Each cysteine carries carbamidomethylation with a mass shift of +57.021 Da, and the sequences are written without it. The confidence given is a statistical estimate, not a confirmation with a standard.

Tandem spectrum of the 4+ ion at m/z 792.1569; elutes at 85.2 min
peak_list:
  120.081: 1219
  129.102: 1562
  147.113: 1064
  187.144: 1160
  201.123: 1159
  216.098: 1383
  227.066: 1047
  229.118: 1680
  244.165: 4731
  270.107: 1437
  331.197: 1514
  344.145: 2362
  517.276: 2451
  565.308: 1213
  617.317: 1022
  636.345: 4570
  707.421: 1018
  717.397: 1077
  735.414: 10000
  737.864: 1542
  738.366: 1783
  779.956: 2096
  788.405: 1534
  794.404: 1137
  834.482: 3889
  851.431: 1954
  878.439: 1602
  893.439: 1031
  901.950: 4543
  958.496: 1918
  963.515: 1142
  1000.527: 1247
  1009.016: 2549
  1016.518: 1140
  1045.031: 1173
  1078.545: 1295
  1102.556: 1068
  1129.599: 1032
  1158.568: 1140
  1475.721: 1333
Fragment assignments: 147.113 (y1) | 244.165 (y2) | 331.197 (y3) | 517.276 (y4) | 788.405 (y6) | 1016.518 (y8) | 1129.599 (y9) | 737.864 (y12 2+) | 794.404 (y13 2+) | 851.431 (y14 2+) | 901.950 (y15 2+) | 958.496 (y16 2+) | 1009.016 (y17 2+) | 565.308 (b6) | 636.345 (b7) | 735.414 (b8) | 834.482 (b9) | 1078.545 (b11) | 893.439 (y15-NH3 2+) | 717.397 (b8-H2O) | 129.102 (a2) | 707.421 (a8) | 201.123 (int(VE-CO)) | 216.098 (int(TN)) | 229.118 (int(VE)) | 344.145 (int(VED)) | 738.366 (y12 2+ iso1)
ID: GVLHSAAVVEDATLTNITDELIDRDWSPK
Certainty: 99%
Also possible: n/a
Mods: none; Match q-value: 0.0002; Measured neutral mass: 3164.598 Da; Order not fixed by the main ion series: G1-A6, E10-D11, T18-E20, I22-D23, R24-D25

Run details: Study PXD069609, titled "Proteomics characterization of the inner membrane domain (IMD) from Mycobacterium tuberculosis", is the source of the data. Taxonomy: Mycobacterium tuberculosis TBR27. Membrane fractions pelleted, SDS-PAGE short run, in-gel trypsin digestion; nanoLC on C18 column, 150 min gradient, Q Exactive DDA, HCD. Sample details: material: inner membrane domain fraction; medium: Middlebrook 7H9 with OADC. Peptides were produced with trypsin as the protease. Acquisition instrument: Q Exactive.